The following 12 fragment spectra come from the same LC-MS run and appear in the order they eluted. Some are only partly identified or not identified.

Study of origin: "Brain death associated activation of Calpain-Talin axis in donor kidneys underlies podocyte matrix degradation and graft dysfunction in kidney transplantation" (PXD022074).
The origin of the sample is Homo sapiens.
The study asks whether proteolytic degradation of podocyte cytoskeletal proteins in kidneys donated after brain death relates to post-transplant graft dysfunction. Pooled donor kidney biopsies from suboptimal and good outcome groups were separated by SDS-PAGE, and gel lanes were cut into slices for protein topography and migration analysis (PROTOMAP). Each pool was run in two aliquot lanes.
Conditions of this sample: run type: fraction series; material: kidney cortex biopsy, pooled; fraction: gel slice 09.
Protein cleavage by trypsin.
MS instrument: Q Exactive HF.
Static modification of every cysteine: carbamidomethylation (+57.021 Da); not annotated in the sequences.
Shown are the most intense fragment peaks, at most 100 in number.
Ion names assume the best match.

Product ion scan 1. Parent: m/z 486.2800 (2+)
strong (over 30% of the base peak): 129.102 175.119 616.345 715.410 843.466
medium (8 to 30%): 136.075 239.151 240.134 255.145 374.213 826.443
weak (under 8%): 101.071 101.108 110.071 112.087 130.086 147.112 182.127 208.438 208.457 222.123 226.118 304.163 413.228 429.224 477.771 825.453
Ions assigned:
  101.071 imm Q
  101.108 a1
  129.102 y1-18
  130.086 y1-17
  147.112 y1
  239.151 b2-18
  240.134 b2-17
  413.228 b8^2
  477.771 parent-17^2
  715.410 y7
  825.453 b8
  826.443 y8-17
  843.466 y8
Possible peptides:
1) KQSSPISPK: 90%
Elemental formula: C42H74N12O14 | Error: +0.7 ppm | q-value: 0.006 | Order not shown by the fragments: S3-P8

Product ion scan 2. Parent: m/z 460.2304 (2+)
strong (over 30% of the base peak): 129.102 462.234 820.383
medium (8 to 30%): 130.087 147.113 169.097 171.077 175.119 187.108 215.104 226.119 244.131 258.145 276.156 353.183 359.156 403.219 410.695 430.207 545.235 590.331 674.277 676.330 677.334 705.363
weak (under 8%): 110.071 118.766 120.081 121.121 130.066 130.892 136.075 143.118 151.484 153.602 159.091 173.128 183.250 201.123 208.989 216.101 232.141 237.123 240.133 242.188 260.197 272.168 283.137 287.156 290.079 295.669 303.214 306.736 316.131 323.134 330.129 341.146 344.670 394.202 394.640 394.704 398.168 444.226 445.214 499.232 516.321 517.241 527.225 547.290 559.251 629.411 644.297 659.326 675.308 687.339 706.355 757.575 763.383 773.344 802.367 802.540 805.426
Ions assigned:
  129.102 y1-18
  130.087 y1-17
  147.113 y1
  159.091 imm W
  187.108 a2
  215.104 b2
  244.131 internal DK
  258.145 y2-18
  276.156 y2
  287.156 y4-17^2
  295.669 y4^2
  316.131 internal WE
  330.129 b3
  344.670 y5-17^2
  353.183 y5^2
  359.156 internal DDK
  410.695 y6^2
  430.207 internal DKW
  444.226 y3-18
  445.214 y3-17
  462.234 y3
  545.235 internal DDKW
  559.251 internal DKWE
  590.331 y4
  644.297 b5
  687.339 y5-18
  705.363 y5
  773.344 b6
  802.367 y6-18
  820.383 y6
Possible peptides:
1) VDDKWEK: 99%
Elemental formula: C41H62N10O14 | Error: +1.7 ppm | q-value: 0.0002 | Order not shown by the fragments: none

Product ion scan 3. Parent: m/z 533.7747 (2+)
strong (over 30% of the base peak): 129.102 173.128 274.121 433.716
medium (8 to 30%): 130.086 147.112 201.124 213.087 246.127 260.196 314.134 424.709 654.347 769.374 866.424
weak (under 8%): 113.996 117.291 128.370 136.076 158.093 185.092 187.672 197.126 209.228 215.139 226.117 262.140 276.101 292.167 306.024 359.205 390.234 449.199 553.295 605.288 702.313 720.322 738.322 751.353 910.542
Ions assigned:
  129.102 y1-18
  130.086 y1-17
  136.076 imm Y
  147.112 y1
  173.128 a2
  185.092 internal PD-28
  201.124 b2
  213.087 internal PD
  262.140 y2
  292.167 internal YK
  314.134 internal PDT
  390.234 y3
  424.709 y7-18^2
  433.716 y7^2
  553.295 y4
  654.347 y5
  720.322 internal PDTYKD
  751.353 y6-18
  769.374 y6
  866.424 y7
Possible peptides:
1) SLPDTYKDK: 99%
Elemental formula: C47H75N11O17 | Error: +0.6 ppm | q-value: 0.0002 | Order not shown by the fragments: S1-L2

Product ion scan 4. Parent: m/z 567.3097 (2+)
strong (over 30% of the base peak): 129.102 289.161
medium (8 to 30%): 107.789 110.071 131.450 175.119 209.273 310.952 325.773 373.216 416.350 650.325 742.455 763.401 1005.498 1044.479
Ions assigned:
  175.119 y1
  289.161 y2
  650.325 y5
  763.401 y6
  1005.498 y8
Possible peptides:
1) KNQIVFDNR: 99%
Elemental formula: C49H80N16O15 | Error: +5.2 ppm | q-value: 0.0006 | Order not shown by the fragments: N2-Q3, V5-D7

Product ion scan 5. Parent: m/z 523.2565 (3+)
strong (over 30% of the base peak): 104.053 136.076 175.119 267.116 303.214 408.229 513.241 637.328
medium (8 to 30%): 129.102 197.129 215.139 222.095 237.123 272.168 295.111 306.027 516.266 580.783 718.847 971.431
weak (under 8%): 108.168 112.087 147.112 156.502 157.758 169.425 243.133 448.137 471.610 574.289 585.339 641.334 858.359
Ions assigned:
  104.053 imm M
  112.087 imm R-17
  136.076 imm Y
  175.119 y1
  215.139 internal LE-28
  243.133 internal LE
  267.116 a2
  295.111 b2
  303.214 y2
  408.229 y7^2
  513.241 internal PSGRD
  516.266 y9^2
  580.783 y10^2
  637.328 y11^2
  641.334 internal PSGRDK
Possible peptides:
1) MYLETDPSGRDKR: 99%
Elemental formula: C65H106N20O23S | Error: +1.0 ppm | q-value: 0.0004 | Order not shown by the fragments: M1-Y2, T5-D6, P7-D11

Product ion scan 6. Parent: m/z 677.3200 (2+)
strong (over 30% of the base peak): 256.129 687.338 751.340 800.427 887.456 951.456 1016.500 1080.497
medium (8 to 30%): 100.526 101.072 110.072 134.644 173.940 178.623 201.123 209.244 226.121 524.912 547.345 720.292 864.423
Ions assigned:
  101.072 imm Q
  256.129 b3-18
  687.338 y6-64
  751.340 y6
  800.427 y7-64
  864.423 y7
  887.456 y8-64
  951.456 y8
  1016.500 y9-64
  1080.497 y9
Possible peptides:
1) SSVESLSQDVM(ox)R: 90%
Elemental formula: C53H92N16O23S | Error: +0.9 ppm | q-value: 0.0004 | Order not shown by the fragments: S1-V3, S7-R12

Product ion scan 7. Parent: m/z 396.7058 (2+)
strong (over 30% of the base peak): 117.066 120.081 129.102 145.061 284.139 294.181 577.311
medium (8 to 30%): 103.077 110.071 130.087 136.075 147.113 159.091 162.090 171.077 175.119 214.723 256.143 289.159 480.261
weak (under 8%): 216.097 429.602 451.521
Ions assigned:
  117.066 a2
  120.081 imm F
  129.102 y1-18
  130.087 y1-17
  145.061 b2
  147.113 y1
  159.091 imm W
  216.097 b3
  256.143 internal PW-28
  284.139 internal PW
  289.159 y4^2
  294.181 y2
  480.261 y3
  577.311 y4
Possible peptides:
1) SGAPWFK: 99%
Elemental formula: C39H53N9O9 | Error: +0.5 ppm | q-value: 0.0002 | Order not shown by the fragments: S1-G2

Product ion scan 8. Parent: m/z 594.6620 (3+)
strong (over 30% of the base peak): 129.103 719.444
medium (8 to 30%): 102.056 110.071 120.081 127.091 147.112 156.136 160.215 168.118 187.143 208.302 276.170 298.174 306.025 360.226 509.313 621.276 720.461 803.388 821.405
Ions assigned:
  102.056 imm E
  120.081 imm F
  129.103 y1-18
  147.112 y1
  276.170 internal FK
  298.174 internal PLS
  360.226 y6^2
  509.313 y4
  621.276 b5
  719.444 y6
  803.388 b7-18
  821.405 b7
Possible peptides:
1) KETFDVTLEPLSFKK: 90%
Elemental formula: C83H132N18O25 | Error: +1.7 ppm | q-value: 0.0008 | Order not shown by the fragments: K1-D5, V6-T7, L8-E9, P10-L11, S12-K14

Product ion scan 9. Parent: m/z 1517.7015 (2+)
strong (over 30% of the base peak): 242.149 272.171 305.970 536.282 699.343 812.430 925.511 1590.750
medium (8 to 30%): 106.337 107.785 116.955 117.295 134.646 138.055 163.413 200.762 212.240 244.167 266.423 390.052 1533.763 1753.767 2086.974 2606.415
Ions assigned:
  242.149 b2
  272.171 y2
  536.282 y4
  699.343 y5
  812.430 y6
  925.511 y7
  1590.750 y13
  2086.974 y17
Possible peptides:
1) IQVDQNSYGEFYGGDCYIILYTYPR: 90%
Elemental formula: C139H196N32O43S | Error: +1.0 ppm | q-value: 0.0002 | Order not shown by the fragments: I1-Q2, V3-Y8, G9-Y12, G13-I18, T22-Y23, P24-R25

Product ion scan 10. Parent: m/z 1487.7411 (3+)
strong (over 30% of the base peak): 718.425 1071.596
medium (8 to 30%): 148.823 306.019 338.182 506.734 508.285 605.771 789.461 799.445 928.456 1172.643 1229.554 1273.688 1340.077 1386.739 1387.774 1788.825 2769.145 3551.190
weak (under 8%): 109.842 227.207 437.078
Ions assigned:
  338.182 y2
  508.285 y4
  718.425 y6
  789.461 y7
  799.445 b7
  1071.596 y10
  1172.643 y11
  1273.688 y12
Possible peptides:
1) FPLRDAVEEGDWTATVVDQQDCTLSLQLTTPANAPIGLYR: 60%
2) something else: 40%

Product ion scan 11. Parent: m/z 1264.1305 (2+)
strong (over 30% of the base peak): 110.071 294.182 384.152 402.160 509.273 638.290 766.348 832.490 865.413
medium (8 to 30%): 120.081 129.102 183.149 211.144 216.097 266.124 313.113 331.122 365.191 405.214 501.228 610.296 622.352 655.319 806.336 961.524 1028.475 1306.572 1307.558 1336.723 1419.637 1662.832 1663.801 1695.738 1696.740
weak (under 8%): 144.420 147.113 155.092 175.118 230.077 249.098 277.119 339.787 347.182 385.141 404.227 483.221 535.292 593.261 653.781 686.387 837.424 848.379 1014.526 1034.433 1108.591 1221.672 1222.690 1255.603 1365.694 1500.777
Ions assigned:
  110.071 imm H
  120.081 imm F
  129.102 y1-18
  147.113 y1
  183.149 internal PL-28
  211.144 internal PL
  216.097 internal NT
  230.077 b2
  266.124 internal HQ
  277.119 internal FE
  294.182 y2
  313.113 b3-18
  331.122 b3
  365.191 internal VHQ
  384.152 b4-18
  385.141 b4-17
  402.160 b4
  404.227 y3-18
  405.214 y3-17
  483.221 b5-18
  501.228 b5
  509.273 y4
  610.296 a6
  622.352 y5
  638.290 b6
  653.781 b11^2
  686.387 internal PLLSQF
  766.348 b7
  832.490 y7
  848.379 b14^2
  865.413 b8
  961.524 y8
  1028.475 b9
  1108.591 y9
  1221.672 y10
  1255.603 parent-17^2
  1306.572 b11
  1336.723 y11
  1419.637 b12
  1662.832 y13
  1695.738 b14
  1696.740 b14 isotope
Possible peptides:
1) DNTAVHQVYYDIFEPLLSQFK: 99%
Elemental formula: C118H171N27O35 | Error: +1.3 ppm | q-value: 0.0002 | Order not shown by the fragments: D1-N2, P15-L16, S18-Q19

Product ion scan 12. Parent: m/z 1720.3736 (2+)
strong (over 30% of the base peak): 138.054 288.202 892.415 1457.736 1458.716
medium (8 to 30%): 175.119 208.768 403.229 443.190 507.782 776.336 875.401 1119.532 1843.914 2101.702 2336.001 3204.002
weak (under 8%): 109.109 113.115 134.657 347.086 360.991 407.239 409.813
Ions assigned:
  175.119 y1
  288.202 y2
  403.229 y3
  892.415 y7
  1119.532 y9
  1457.736 y13
Possible peptides:
1) FLTPDFTSLDVLTFAGSGIPAGINIPNYDDLR: 60%
2) something else: 40%